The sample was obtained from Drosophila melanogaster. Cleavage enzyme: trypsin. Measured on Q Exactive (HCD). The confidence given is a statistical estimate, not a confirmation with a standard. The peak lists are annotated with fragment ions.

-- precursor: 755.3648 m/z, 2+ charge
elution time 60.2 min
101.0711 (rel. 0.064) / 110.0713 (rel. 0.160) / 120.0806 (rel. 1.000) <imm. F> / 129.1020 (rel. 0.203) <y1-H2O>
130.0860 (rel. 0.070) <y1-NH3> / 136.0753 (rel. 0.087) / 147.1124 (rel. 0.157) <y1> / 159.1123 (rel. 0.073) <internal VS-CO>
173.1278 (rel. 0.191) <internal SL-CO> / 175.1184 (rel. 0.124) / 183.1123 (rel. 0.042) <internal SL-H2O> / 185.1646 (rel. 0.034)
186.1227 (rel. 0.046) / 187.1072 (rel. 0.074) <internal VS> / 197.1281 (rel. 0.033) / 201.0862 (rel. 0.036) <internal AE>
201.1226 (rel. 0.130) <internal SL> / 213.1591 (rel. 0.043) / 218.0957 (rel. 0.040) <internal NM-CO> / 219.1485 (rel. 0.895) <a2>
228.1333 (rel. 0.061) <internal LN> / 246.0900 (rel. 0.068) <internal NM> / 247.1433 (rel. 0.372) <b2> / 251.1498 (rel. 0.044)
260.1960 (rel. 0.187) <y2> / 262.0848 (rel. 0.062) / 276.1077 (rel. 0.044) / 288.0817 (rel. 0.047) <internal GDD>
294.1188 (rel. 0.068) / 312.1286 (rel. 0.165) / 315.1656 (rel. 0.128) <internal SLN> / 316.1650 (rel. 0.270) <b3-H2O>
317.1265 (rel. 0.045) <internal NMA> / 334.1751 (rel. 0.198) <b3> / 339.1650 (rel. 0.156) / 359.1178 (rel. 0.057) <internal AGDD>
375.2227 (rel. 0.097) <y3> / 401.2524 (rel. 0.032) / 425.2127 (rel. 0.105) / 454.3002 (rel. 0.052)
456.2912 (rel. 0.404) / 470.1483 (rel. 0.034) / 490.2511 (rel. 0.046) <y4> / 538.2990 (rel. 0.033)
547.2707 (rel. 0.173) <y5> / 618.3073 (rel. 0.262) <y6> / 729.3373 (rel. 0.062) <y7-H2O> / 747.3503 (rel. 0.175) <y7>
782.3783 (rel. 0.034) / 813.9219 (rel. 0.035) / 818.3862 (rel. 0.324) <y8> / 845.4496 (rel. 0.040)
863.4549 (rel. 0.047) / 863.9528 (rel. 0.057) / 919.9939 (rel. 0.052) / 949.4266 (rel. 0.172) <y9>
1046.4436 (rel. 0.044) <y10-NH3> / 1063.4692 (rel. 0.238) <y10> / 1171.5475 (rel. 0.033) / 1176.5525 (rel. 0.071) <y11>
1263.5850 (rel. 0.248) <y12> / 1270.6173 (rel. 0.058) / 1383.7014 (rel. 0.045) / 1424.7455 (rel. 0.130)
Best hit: FVSLNMAEAGDDLK - 99%
Elemental formula: C65H104N16O23S
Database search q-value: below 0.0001
Measured neutral mass: 1508.715 Da
Residues whose order the peaks leave open: F1-V2